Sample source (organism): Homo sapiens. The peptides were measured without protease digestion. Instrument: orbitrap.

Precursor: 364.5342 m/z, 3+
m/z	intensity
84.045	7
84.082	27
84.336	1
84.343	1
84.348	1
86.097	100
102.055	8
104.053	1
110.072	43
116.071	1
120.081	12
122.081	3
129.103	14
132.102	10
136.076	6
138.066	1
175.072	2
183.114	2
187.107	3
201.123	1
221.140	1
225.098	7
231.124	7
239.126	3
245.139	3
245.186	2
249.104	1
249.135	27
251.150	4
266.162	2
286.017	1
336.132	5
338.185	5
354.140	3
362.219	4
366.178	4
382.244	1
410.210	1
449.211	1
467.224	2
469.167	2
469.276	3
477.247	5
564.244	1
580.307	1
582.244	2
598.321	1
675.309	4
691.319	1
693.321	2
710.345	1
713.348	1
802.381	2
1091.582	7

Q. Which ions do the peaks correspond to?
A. 86.097 imm L/I | 110.072 imm H | 249.135 b2-NH3 | 84.082 imm K-NH3 | 132.102 y1 | 102.055 imm E | 225.098 internal SH | 1091.582 prec | 84.045 imm E-H2O | 336.132 internal ESH-H2O | 338.185 internal SHL | 477.247 b4-NH3 | 251.150 internal HL | 362.219 b3-NH3 | 366.178 internal HLD | 354.140 internal ESH | 469.276 y4 | 239.126 b4-NH3^2 | 245.186 y2 | 266.162 b2 | 469.167 internal DESH | 693.321 b6-NH3 | 467.224 internal ESHL | 713.348 y6 | 710.345 b6 | 580.307 y5-H2O | 598.321 y5 | 382.244 y3

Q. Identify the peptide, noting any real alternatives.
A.
#1 KHLDESHLL (0.99)

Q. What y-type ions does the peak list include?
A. y1, y2, y3, y4, y5 and y6.